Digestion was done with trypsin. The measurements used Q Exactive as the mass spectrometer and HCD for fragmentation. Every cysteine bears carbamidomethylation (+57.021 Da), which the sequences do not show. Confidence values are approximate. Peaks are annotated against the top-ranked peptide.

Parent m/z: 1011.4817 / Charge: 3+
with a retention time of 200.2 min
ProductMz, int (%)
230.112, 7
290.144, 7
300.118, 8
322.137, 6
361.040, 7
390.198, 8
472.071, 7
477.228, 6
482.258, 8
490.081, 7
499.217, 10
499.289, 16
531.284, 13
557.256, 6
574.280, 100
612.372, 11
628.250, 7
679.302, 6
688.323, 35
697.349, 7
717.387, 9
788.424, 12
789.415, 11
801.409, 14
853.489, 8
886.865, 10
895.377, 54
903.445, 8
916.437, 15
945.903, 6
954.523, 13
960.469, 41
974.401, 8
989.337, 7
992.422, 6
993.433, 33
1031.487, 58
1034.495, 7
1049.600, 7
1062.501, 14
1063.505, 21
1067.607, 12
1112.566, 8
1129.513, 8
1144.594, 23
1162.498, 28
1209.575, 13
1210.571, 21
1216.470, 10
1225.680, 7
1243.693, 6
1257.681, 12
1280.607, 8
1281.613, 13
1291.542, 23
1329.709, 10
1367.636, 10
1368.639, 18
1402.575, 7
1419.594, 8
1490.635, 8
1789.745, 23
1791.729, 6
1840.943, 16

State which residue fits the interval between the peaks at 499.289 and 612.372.
Gap: 113.083 | Match: leucine or isoleucine (L/I) | Residue mass: 113.084

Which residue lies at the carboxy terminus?
Lysine, K.

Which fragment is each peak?
y3 +NEK 390.198
y4 +S 477.228
y5 +P 574.280
y6 +N 688.323
y7 +L 801.409
y8 +D 916.437
y10 +MD 1162.498
y11 +E 1291.542
y12 +Q 1419.594
y13 +A 1490.635
y16 +PSD 1789.745
y16^2 895.377
y17^2 +T 945.903
y18^2 +G 974.401
b5 499.289
b6 +L 612.372
b13 1243.693
y4-H2O^2 230.112
y5-NH3 557.256
y12-NH3 1402.575
y16-NH3^2 886.865
b5-NH3 482.258
b9-H2O 853.489
b10-H2O 954.523
b11-H2O 1067.607
b13-H2O 1225.680
int PSD 300.118
int PSDAQE 628.250

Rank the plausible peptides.
GLTQVLSTATLGTPSDAQEMDDLNPSNEK [99%]

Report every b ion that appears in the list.
b5, b6 and b13.